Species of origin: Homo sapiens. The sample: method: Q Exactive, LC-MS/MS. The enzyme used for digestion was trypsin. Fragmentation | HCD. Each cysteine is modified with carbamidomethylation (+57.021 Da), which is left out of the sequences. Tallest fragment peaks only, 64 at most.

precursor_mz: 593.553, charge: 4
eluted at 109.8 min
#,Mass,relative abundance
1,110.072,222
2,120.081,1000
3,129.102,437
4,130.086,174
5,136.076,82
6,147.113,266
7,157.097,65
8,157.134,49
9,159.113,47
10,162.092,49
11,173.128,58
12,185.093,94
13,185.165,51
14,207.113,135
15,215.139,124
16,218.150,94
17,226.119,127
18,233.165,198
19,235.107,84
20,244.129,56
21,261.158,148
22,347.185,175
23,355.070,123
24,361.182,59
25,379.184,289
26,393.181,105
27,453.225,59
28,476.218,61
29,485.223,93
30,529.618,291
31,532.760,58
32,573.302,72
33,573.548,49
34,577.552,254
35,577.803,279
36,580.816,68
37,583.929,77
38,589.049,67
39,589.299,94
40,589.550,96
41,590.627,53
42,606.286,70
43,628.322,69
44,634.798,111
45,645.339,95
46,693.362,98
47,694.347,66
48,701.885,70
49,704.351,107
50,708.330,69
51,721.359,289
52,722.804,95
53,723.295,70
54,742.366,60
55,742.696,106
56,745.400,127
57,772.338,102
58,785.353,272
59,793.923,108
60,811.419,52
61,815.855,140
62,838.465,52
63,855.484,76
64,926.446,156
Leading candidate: ALRM[Oxidation]CHPSIEGFTPRLPMNK (prob. 99%)
PTMs: oxidation on M4
Theoretical neutral mass: 2370.1759 Da
Intensity explained: 69%
Protein match: Carbamoyl-phosphate synthase [ammonia], mitochondrial (CPS1, P31327)
Residues: 812-831
Peak annotations: 110.072 -> H immonium | 120.081 -> F immonium | 129.102 -> y1-H2O | 130.086 -> y1-NH3 | 147.113 -> y1 | 157.097 -> int(PS-CO) | 157.134 -> a2 | 185.093 -> int(PS) | 244.129 -> y2-NH3 | 261.158 -> y2 | 393.181 -> b6++ | 476.218 -> b8-H2O++ | 485.223 -> b8++ | 529.618 -> y14+++ | 532.760 -> b9-H2O++ | 577.552 -> prec-CH4SO++++ | 577.803 -> prec-CH4SO++++ 13C | 580.816 -> y10++ | 589.049 -> prec-H2O++++ | 589.299 -> prec-NH3++++ | 589.550 -> prec-NH3++++ 13C | 590.627 -> b15+++ | 606.286 -> b10++ | 628.322 -> b16+++ | 634.798 -> b11++ | 645.339 -> y11++ | 693.362 -> y12-NH3++ | 701.885 -> y12++ | 704.351 -> b18+++ | 708.330 -> b12++ | 721.359 -> b6-CH4SO | 742.366 -> b19+++ | 742.696 -> b19+++ 13C | 745.400 -> y13++ | 785.353 -> b6 | 793.923 -> y14++ | 838.465 -> y7-NH3 | 855.484 -> y7